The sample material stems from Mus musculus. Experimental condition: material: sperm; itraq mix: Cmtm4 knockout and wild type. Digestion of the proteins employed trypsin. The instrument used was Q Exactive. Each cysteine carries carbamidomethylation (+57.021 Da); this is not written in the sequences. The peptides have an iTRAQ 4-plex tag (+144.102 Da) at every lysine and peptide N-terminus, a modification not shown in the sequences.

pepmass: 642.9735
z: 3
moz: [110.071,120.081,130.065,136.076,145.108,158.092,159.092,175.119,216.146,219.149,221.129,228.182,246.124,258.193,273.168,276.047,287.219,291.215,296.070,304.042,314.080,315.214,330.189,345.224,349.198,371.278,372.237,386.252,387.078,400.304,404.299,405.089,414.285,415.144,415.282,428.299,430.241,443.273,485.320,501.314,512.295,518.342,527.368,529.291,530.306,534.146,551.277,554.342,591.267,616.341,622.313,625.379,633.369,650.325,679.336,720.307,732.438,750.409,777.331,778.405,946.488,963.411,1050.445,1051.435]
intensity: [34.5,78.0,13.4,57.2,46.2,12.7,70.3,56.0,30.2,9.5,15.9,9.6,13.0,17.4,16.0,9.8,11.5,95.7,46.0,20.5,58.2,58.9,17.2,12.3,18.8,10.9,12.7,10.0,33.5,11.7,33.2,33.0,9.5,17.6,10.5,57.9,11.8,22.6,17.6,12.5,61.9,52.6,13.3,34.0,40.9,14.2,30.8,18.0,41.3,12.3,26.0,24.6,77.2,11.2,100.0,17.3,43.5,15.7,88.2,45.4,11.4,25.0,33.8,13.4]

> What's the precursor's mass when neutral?
The value is 1925.899 Da, the product of (m/z − 1.00728) and 3.

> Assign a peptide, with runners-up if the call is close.
MFQAGVVSWGEGCAQR, very high

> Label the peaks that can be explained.
y1: 175.12
y5: 591.27
y6: 720.31
y7: 777.33
y8: 963.41
y9: 1050.45
b3: 551.28
b4: 622.31
b5: 679.34
b6: 778.41
y1-NH3: 158.09
b8-H2O: 946.49
a6: 750.41
Imm-F: 120.08
Imm-W: 159.09
cleaved tag: 145.11

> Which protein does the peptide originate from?
Suppressor of tumorigenicity 14 protein homolog (St14, P56677), residues 818 to 833.

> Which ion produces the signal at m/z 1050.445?
m/z 1050.445 corresponds to y9, i.e. the last 9 residues (SWGEGCAQR), charge 1+.

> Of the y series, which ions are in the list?
y1, y5, y6, y7, y8 and y9.

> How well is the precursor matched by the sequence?
The calculated m/z equals 642.9739; accordingly, the error equals -0.6 ppm.